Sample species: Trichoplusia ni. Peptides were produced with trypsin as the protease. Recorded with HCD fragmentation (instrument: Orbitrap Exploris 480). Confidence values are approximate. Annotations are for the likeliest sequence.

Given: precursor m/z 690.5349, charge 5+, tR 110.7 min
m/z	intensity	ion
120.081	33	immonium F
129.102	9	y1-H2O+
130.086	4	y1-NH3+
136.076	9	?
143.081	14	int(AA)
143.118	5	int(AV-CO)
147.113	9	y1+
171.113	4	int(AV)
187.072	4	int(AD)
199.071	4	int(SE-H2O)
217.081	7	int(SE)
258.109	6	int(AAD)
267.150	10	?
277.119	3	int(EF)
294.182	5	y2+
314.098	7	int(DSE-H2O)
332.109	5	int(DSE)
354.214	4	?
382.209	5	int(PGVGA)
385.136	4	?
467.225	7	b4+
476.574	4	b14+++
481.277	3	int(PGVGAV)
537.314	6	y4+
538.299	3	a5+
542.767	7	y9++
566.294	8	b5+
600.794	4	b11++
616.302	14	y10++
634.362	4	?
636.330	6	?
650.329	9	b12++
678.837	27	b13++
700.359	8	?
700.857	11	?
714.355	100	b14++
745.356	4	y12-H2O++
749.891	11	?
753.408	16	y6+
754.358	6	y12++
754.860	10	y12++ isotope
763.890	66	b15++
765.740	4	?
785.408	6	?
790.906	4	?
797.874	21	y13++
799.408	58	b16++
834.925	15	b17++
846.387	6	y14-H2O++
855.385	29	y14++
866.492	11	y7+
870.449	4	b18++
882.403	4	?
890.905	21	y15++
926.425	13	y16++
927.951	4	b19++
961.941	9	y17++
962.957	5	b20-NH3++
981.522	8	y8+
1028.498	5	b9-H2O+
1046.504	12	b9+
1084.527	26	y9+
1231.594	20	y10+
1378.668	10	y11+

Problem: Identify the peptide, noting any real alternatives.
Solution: LSEHVQQSHPGVGAVAAADSEFFCDICIRSFK (very high, 99%)

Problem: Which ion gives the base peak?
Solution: The peak at m/z 714.355 is assigned to b14++, which represents the first 14 residues (LSEHVQQSHPGVGA), charge 2+.

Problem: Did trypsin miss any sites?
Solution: No cut occurred after R29, so the count is 1.

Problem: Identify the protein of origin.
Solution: Zinc finger protein Xfin-like (LOC113504581, A0A7E5WRG6), residues 929 to 960.

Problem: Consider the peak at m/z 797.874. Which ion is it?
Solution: The signal at m/z 797.874 is annotated y13++: the last 13 residues (SEFFCDICIRSFK), charge 2+.